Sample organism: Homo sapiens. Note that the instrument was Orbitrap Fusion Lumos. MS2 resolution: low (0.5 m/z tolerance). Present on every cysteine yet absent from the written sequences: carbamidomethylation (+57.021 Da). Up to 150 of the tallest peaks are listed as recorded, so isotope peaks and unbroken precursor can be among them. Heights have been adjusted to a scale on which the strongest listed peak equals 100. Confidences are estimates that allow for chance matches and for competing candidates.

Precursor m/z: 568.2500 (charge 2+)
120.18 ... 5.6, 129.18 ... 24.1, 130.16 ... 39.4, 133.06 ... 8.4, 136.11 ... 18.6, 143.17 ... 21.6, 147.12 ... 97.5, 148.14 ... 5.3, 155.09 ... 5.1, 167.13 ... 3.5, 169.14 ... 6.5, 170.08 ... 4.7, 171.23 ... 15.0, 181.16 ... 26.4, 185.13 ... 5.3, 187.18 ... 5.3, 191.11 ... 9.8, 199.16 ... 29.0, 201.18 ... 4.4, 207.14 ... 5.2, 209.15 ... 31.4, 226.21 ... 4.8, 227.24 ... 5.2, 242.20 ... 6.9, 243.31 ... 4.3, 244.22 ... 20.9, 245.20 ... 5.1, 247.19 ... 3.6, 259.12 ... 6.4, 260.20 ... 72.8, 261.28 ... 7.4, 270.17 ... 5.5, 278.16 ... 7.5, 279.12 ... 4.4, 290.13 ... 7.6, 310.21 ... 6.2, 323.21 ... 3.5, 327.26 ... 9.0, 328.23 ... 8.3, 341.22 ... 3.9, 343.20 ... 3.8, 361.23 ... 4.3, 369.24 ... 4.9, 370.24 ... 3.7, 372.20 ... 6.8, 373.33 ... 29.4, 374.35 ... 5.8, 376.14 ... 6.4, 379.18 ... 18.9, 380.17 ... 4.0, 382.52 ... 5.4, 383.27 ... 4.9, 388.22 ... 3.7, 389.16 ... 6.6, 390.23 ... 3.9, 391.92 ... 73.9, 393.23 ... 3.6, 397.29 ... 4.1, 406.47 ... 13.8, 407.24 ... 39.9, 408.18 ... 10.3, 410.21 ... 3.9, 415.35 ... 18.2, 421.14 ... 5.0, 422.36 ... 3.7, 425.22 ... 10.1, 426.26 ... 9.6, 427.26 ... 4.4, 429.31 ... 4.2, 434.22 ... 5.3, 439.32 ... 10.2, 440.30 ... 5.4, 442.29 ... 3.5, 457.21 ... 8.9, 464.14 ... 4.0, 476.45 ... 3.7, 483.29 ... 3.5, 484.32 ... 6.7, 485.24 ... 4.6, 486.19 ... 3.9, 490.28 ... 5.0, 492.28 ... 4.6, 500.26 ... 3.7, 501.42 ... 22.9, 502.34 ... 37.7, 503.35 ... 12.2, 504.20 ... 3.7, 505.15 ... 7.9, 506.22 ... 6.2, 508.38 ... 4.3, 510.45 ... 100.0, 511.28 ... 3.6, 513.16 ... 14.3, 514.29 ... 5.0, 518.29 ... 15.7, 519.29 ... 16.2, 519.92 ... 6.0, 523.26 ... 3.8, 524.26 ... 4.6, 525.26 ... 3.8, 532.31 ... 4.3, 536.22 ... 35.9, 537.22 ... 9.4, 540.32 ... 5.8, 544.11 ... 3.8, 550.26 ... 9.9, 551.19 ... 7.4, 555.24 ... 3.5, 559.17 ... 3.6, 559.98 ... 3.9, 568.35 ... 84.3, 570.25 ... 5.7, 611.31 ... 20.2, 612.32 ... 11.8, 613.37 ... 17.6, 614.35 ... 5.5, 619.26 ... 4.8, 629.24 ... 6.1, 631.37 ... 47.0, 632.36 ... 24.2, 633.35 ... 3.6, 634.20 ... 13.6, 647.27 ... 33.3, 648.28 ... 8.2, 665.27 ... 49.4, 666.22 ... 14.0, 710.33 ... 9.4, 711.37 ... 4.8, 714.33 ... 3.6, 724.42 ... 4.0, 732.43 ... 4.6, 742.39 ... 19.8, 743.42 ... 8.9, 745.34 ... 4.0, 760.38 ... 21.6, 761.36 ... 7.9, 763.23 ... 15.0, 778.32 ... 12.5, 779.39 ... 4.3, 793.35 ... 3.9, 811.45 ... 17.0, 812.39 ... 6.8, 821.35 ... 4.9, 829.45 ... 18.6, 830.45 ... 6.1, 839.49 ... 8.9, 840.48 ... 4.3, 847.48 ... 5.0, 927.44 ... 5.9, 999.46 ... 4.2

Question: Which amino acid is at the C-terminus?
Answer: The residue is lysine (K).

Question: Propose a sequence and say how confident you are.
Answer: MAMVS[Phospho]EFLK
Match confidence: 85%
Competing matches: DGSDPYQEPK (5%)

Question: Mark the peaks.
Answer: y1 +K (147.12) | y2 +L (260.20) | y3 +F (407.24) | y4 +E (536.22) | y1-H2O (129.18) | y4-H2O (518.29) | b2-H2O (185.13) | b5-H3PO4 (502.34) | b6-H3PO4 (631.37) | b7-H3PO4 (778.32) | Imm-F (120.18) | y3 M+1 (408.18) | b5-H3PO4 M+1 (503.35) | y4 M+1 (537.22) | b6-H3PO4 M+1 (632.36) | b7-H3PO4 M+1 (779.39)

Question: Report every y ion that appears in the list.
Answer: y1, y2, y3 and y4.

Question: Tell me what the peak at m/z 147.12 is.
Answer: m/z 147.12 is labelled y1, which refers to the last residue (K), charge 1+.

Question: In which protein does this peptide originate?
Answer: Annexin A1 (ANXA1, P04083), residues 1 to 9.